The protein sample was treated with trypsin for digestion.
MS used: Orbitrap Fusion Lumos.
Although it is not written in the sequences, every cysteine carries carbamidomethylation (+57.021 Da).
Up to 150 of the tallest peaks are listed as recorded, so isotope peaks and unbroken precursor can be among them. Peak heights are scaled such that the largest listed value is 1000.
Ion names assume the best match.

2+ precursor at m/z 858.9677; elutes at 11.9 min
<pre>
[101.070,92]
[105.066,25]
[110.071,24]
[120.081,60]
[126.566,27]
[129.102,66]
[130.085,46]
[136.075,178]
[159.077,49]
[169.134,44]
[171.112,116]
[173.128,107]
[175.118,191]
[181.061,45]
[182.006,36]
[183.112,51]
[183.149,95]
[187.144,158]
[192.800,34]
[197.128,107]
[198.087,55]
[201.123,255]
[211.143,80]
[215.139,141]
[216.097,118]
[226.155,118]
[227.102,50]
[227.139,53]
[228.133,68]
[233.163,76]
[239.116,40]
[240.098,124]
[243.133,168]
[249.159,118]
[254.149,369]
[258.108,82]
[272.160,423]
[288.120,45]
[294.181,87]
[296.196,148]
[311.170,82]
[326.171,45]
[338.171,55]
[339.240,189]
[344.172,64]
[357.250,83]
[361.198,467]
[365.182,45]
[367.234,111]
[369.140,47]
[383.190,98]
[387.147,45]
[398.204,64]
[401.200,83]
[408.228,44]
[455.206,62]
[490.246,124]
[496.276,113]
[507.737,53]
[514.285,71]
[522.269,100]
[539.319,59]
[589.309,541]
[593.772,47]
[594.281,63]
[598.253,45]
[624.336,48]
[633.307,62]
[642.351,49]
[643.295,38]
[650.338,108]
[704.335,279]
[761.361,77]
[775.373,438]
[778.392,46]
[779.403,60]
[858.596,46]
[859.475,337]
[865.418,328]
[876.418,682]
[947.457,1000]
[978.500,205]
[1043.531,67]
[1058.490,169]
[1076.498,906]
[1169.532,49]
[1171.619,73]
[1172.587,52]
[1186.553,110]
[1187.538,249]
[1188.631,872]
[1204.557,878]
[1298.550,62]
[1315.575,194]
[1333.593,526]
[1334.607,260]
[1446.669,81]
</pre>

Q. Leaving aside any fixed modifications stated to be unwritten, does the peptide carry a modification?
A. Modifications to report: none.

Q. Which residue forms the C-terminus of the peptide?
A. Lysine (K)

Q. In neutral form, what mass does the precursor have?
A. Subtract 1.00728 from the m/z and multiply the result by 2: 1715.921 Da.

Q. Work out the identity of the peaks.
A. [(294.181, "y2 +FK"), (408.228, "y3 +N"), (522.269, "y4 +N"), (778.392, "y6 +QQ"), (865.418, "y7 +S"), (978.500, "y8 +L"), (1188.631, "y10 +PI"), (201.123, "b2 +LS"), (129.102, "y1-H2O"), (130.085, "y1-NH3"), (633.307, "y5-NH3"), (761.361, "y6-NH3"), (1171.619, "y10-NH3"), (183.112, "b2-H2O"), (296.196, "b3-H2O"), (173.128, "a2"), (101.070, "Imm-Q"), (120.081, "Imm-F")]

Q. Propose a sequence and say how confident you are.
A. LSLSQPILSQQNNFK, probability 0.99

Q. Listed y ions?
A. y2, y3, y4, y6, y7, y8 and y10.

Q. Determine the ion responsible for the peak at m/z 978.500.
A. The ion y8 gives the peak at m/z 978.500; it corresponds to the last 8 residues (LSQQNNFK), charge 1+.

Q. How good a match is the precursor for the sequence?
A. m/z calculated: 858.9676. Resulting error: +0.1 ppm.

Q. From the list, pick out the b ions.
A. b2.